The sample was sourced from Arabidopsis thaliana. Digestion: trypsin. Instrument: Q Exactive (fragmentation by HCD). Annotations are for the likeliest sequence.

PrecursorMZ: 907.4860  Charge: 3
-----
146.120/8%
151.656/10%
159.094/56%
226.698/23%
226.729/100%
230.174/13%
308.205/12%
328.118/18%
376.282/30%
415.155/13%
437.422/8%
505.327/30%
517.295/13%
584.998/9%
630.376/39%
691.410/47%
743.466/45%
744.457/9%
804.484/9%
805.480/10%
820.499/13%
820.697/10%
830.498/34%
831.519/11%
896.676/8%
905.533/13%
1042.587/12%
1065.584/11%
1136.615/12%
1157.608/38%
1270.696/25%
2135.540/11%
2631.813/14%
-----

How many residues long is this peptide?
19 residues.

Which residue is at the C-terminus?
K, lysine.

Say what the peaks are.
376.28 y1 | 505.33 y2 | 691.41 y3 | 905.53 y5 | 1065.58 y6 | 1136.62 y7 | 517.30 b3 | 630.38 b4 | 743.47 b5 | 830.50 b6 | 1042.59 b8 | 1157.61 b9 | 1270.70 b10 | 328.12 PDD internal | 415.16 SPDD internal | 159.09 immonium W | 230.17 tag ion | 744.46 b5 isotope

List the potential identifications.
1. [+229.1629]-GTELISPDDLWQAC[+57.0215]TLWEK[+229.1629] (prob. 99%)

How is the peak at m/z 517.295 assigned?
m/z 517.295 is due to b3, that is, the first 3 residues (GTE), charge 1+.

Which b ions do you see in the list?
b3, b4, b5, b6, b8, b9 and b10.

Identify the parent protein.
Vacuolar protein sorting-associated protein 36 (VPS36, Q9FF81), residues 303 to 321.